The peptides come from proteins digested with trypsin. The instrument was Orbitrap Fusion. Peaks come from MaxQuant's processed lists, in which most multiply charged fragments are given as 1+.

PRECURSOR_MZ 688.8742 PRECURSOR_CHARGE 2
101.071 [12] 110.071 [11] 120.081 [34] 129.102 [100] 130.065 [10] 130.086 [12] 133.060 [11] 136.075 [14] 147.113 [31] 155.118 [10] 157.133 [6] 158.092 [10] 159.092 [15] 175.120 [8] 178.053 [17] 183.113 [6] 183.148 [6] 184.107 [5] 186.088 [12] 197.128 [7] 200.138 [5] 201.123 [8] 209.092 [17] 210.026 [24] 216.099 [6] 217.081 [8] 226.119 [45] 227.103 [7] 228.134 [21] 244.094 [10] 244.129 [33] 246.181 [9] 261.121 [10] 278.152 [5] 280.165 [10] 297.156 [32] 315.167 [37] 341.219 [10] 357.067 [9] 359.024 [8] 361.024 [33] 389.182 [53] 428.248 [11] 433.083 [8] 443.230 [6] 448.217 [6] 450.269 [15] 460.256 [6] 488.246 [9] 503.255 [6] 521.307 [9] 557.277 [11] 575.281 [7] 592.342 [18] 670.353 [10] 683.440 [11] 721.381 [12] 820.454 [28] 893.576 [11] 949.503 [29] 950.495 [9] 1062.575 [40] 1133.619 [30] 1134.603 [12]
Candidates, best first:
1. DKALEVEAAGFVK (99%)
Molecular formula: C62H101N15O20; Precursor error: -0.6 ppm; Matched intensity: 52%; Bond coverage: 10 of 12; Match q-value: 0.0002
Ions assigned:
120.081	immonium F
129.102	y1-H2O
130.086	y1-NH3
147.113	y1
200.138	internal-KA
226.119	b2-H2O
227.103	b2-NH3
244.129	b2
246.181	y2
297.156	b3-H2O
315.167	b3
428.248	b4
450.269	y4
521.307	y5
557.277	b11-H2O++
592.342	y6
721.381	y7
820.454	y8
949.503	y9
1062.575	y10
1133.619	y11